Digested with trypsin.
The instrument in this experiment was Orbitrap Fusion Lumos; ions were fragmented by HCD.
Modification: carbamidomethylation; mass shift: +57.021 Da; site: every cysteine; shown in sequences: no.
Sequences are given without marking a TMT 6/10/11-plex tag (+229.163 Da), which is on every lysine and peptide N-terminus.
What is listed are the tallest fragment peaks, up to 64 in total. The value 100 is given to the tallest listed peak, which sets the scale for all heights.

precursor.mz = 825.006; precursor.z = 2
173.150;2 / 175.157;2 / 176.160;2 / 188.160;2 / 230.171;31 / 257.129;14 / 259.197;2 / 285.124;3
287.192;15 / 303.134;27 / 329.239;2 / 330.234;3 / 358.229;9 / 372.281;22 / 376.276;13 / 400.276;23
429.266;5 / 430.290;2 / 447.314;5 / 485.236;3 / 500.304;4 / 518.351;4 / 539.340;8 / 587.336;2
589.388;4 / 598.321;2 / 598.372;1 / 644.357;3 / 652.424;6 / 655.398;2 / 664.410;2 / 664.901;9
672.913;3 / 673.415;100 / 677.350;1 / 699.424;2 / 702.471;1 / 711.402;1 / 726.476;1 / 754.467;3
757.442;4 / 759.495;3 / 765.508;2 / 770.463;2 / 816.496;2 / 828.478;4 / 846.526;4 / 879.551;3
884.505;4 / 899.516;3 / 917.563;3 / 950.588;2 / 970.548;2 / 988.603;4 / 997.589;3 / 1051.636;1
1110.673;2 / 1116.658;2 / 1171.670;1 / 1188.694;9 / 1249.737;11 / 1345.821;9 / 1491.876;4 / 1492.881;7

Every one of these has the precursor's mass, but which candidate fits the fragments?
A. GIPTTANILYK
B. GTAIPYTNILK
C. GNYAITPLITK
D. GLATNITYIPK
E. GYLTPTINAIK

A fits best. Matched ions (b and y): 16 for A, 3 for B, 2 for C, 5 for D and 3 for E.

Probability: 99%
Explained peaks:
- 376.276: y(1) +K
- 539.340: y(2) +Y
- 652.424: y(3) +L
- 765.508: y(4) +I
- 879.551: y(5) +N
- 950.588: y(6) +A
- 1051.636: y(7) +T
- 1249.737: y(9) +PT
- 287.192: b(1) +G
- 400.276: b(2) +I
- 598.372: b(4) +PT
- 699.424: b(5) +T
- 770.463: b(6) +A
- 884.505: b(7) +N
- 997.589: b(8) +I
- 1110.673: b(9) +L
- 672.913: y(10)-H2O++
- 259.197: a(1)
- 372.281: a(2)
- 816.496: precursor-NH3++
- 485.236: internal PTTAN
- 598.321: internal PTTANI
- 230.171: whole tag